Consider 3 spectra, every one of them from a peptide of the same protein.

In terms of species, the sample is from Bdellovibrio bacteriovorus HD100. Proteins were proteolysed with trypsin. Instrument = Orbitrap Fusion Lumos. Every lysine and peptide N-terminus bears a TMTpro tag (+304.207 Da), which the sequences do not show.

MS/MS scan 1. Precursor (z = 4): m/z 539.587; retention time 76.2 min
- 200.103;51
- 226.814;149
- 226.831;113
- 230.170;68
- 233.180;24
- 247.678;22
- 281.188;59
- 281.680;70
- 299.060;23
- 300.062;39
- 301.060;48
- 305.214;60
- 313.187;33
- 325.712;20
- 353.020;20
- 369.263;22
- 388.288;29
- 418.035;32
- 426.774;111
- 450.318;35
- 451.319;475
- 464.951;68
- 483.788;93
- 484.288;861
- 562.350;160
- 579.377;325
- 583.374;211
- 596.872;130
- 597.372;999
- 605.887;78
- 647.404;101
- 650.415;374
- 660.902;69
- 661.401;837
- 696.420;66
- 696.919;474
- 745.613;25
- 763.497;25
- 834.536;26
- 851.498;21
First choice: KDDLIQALAQK
Estimated confidence: 99%
Alternative assignments: none found
Interpreted peaks:
mz,ion
200.103,int(QA)
281.680,y2-NH3^2
305.214,tag ion
313.187,int(IQA)
325.712,y3^2
369.263,b1^2
426.774,b2^2
451.319,y1
484.288,b3^2
562.350,y2-NH3
579.377,y2
597.372,b5^2
650.415,y3
661.401,b6^2
696.919,b7^2
763.497,y4
834.536,y5

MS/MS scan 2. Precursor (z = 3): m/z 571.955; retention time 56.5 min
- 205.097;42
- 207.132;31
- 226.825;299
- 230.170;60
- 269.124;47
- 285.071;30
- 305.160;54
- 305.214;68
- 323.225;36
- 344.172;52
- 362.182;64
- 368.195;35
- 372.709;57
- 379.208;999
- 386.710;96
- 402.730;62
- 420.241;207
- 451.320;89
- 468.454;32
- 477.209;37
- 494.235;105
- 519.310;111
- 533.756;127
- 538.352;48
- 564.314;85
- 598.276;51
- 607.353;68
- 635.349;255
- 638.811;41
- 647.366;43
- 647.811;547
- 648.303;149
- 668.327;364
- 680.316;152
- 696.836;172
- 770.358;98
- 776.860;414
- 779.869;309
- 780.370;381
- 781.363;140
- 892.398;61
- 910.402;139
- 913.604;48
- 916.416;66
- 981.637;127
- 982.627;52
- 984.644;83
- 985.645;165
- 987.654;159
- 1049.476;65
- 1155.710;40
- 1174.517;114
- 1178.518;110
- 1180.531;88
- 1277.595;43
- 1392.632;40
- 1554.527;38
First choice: DVERETWDGFR
Estimated confidence: 99%
Alternative assignments: none found
Interpreted peaks:
mz,ion
205.097,int(GF)
305.160,y2-NH3
305.214,tag ion
362.182,y3-NH3
379.208,y3
402.730,b4^2
420.241,b1
477.209,y4-NH3
494.235,y4
519.310,b2
533.756,y8^2
598.276,y9^2
638.811,y10-H2O^2
647.811,y10^2
668.327,b8^2
680.316,y5
696.836,b9^2
781.363,y6
892.398,y7-H2O
910.402,y7
1049.476,y8-NH3
1178.518,y9-NH3
1277.595,y10-NH3

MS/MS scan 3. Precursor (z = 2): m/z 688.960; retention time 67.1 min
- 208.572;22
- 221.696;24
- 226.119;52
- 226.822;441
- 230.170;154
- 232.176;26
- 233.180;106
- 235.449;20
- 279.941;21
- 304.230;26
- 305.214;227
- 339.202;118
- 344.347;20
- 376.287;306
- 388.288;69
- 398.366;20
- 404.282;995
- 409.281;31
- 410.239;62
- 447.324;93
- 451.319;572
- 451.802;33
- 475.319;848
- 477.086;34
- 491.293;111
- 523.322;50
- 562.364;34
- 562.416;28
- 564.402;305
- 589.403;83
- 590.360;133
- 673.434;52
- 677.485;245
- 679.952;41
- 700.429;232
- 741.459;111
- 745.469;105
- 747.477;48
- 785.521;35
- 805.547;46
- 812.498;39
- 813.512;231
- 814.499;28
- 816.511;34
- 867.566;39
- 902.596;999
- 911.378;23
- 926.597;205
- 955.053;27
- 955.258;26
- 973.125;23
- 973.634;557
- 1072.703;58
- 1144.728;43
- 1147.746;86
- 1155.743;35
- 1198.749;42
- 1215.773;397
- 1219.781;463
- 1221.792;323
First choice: VAPQLLK
Estimated confidence: 99%
Alternative assignments: none found
Interpreted peaks:
mz,ion
226.119,int(PQ)
305.214,tag ion
339.202,int(PQL)
376.287,a1
404.282,b1
410.239,int(APQL)
447.324,a2
451.319,y1
451.802,y5^2
475.319,b2
564.402,y2
677.485,y3
679.952,precursor-H2O^2
700.429,b4
785.521,a5
805.547,y4
813.512,b5
902.596,y5
926.597,b6
973.634,y6

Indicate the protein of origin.
Xaa-Pro aminopeptidase (pepP, Q6MR92).

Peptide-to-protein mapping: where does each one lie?
DVERETWDGFR (83-93), VAPQLLK (117-123), KDDLIQALAQK (336-346).

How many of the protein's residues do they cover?
29 of 440 residues (7%).